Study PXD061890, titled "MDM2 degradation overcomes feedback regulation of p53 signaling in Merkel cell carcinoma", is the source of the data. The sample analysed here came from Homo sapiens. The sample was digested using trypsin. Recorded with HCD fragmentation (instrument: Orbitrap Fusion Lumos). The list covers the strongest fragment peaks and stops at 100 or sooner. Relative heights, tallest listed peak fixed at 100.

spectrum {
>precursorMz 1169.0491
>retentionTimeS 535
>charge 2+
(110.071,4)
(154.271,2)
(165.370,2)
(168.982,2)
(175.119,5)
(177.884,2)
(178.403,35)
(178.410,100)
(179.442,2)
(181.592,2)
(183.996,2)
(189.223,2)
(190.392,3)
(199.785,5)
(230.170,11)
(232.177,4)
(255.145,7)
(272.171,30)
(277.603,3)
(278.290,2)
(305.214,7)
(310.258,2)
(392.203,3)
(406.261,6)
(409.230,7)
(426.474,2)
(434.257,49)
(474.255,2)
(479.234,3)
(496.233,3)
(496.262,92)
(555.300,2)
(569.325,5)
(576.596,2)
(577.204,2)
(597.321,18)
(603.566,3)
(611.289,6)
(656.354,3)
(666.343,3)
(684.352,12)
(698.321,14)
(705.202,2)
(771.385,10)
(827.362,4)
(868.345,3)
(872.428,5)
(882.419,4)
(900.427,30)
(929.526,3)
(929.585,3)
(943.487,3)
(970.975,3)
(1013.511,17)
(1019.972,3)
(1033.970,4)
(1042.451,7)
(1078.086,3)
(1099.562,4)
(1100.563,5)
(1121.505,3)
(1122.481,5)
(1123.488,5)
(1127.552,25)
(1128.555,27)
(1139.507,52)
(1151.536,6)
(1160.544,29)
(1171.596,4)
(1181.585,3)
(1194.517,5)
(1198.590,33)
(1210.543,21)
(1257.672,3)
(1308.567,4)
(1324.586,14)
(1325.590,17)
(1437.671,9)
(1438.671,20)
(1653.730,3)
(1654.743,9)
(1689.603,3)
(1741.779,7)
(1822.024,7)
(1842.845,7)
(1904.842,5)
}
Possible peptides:
- [+304.2071]-EYSSELNAPSQESDSHPR (firm, 99%)
Modified residues: a TMTpro tag on the N-terminus; Chemical formula: C91[13C]7H150N26[15N]2O38; Matched intensity: 66%; Protein's organism: Homo sapiens
Explained peaks: 110.071 -> Imm-H | 175.119 -> y1 | 255.145 -> y2-NH3 | 272.171 -> y2 | 305.214 -> whole tag | 392.203 -> y3-NH3 | 406.261 -> a1 | 409.230 -> y3 | 434.257 -> b1 | 479.234 -> y4-NH3 | 496.262 -> y4 | 569.325 -> a2 | 597.321 -> b2 | 611.289 -> y5 | 656.354 -> a3 | 666.343 -> b3-H2O | 684.352 -> b3 | 698.321 -> y6 | 771.385 -> b4 | 827.362 -> y7 | 872.428 -> a5 | 882.419 -> b5-H2O | 900.427 -> b5 | 1013.511 -> b6 | 1042.451 -> y9 | 1099.562 -> a7 | 1100.563 -> a7 13C | 1121.505 -> y10-H2O | 1122.481 -> y10-NH3 | 1123.488 -> y10-NH3 13C | 1127.552 -> b7 | 1128.555 -> b7 13C | 1139.507 -> y10 | 1160.544 -> p-NH3^2 | 1198.590 -> b8 | 1210.543 -> y11 | 1324.586 -> y12 | 1325.590 -> y12 13C | 1437.671 -> y13